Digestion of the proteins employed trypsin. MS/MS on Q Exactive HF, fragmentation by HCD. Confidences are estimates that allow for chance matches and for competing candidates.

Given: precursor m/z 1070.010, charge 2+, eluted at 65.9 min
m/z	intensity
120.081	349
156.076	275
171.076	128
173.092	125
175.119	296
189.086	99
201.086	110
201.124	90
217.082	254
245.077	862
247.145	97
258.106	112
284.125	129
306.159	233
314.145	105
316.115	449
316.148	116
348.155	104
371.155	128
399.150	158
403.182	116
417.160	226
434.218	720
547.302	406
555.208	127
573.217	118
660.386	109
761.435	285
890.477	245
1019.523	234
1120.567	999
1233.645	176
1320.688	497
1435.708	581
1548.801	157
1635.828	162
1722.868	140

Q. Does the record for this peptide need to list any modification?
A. No, there is none to report.

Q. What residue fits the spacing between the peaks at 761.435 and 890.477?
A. Gap: 129.042 | Match: glutamate (E) | Residue mass: 129.043

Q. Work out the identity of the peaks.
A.
1120.567 y10
245.077 b2
434.218 y4
1435.708 y13
1320.688 y12
316.115 b3
547.302 y5
175.119 y1
761.435 y7
217.082 a2
890.477 y8
1019.523 y9
306.159 y2
417.160 b4
1233.645 y11
1635.828 y15
399.150 b4-H2O
1548.801 y14
1722.868 y16
171.076 int TS-H2O
173.092 int AT
573.217 b6-H2O
316.148 int SLD
403.182 int SSLD
201.086 int EA
660.386 y6
189.086 int TS
201.124 int SL

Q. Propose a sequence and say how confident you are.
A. DEATSSLDSITEETILGAMR, probability 99%

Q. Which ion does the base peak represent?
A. At m/z 1120.567: y10, corresponding to the last 10 residues (TEETILGAMR), charge 1+.

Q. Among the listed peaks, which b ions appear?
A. b2, b3 and b4.

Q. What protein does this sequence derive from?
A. Iron-sulfur clusters transporter ABCB7, mitochondrial (Abcb7, Q61102), residues 633 to 652.